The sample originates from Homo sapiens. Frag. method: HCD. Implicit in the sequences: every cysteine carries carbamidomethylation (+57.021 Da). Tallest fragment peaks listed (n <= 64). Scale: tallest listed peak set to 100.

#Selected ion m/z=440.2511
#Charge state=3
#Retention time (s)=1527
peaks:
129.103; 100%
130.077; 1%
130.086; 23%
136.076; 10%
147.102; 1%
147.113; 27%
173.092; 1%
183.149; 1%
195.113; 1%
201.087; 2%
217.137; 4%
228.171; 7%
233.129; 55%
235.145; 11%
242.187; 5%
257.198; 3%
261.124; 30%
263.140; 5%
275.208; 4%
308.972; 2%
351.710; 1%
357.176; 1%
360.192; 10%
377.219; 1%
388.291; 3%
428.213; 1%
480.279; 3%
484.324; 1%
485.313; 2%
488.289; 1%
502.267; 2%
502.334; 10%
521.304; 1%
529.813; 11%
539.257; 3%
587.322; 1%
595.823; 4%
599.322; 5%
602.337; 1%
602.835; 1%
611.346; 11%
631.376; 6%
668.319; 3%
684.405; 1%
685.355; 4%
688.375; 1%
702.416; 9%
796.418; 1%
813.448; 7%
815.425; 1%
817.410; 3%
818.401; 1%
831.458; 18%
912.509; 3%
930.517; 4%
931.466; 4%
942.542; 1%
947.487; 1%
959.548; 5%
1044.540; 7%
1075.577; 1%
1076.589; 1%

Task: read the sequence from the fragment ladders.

With a charge of 3+, the precursor at m/z 440.2511 amounts to 1317.731 Da as a neutral molecule.

Stepping through the y ions from the C-terminus, beginning from water plus a proton (19.018):
y1 147.113: +128.095 = K
y2 275.208: +128.095 = K
y3 388.291: +113.083 = L/I
y4 502.334: +114.043 = N
y5 631.376: +129.042 = E
y6 702.416: +71.040 = A
y7 831.458: +129.042 = E
y8 959.548: +128.090 = K
Spacing between the final y ion and MH+: 359.19 = unidentified residues

b ions, from the N-terminus, starting at a proton (1.007):
b2 261.124: +260.117 = a mass that would fit L/I + M(+15.99), or P + Y
b3 360.192: +99.068 = V
b4 488.289: +128.097 = K
b6 688.375: +200.086 = a mass that would fit A + E
b7 817.410: +129.035 = E
b9 1044.540: +227.130 = a mass that would fit A + R, or L/I + N, or Q + V
(MH+ - H2O) less the final b ion: 256.19 = tentatively K + K

Partial sequence: (260.117 Da)VKEAENLKK. I and L are not distinguished.

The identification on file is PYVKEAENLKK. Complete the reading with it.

260.117 = PY (calculated 260.116)
Whole peptide: calculated 1317.729 Da, measured 1317.731.

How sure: 0.99
Peak identities: [(129.103, "y1-H2O"), (130.086, "y1-NH3"), (136.076, "imm Y"), (147.113, "y1"), (173.092, "int(EA-CO)"), (201.087, "int(EA)"), (228.171, "int(VK)"), (233.129, "a2"), (235.145, "int(YV-CO)"), (242.187, "int(LK)"), (257.198, "y2-H2O"), (261.124, "b2"), (263.140, "int(YV)"), (275.208, "y2"), (351.710, "y6 2+"), (357.176, "int(ENL)"), (360.192, "b3"), (388.291, "y3"), (428.213, "int(AENL)"), (480.279, "y8 2+"), (484.324, "y4-H2O"), (485.313, "y4-NH3"), (488.289, "b4"), (502.334, "y4"), (521.304, "y9-NH3 2+"), (529.813, "y9 2+"), (599.322, "b5-H2O"), (602.337, "y10-H2O 2+"), (602.835, "y10-NH3 2+"), (611.346, "y10 2+"), (631.376, "y5"), (684.405, "y6-H2O"), (688.375, "b6"), (702.416, "y6"), (813.448, "y7-H2O"), (817.410, "b7"), (831.458, "y7"), (959.548, "y8"), (1044.540, "b9")]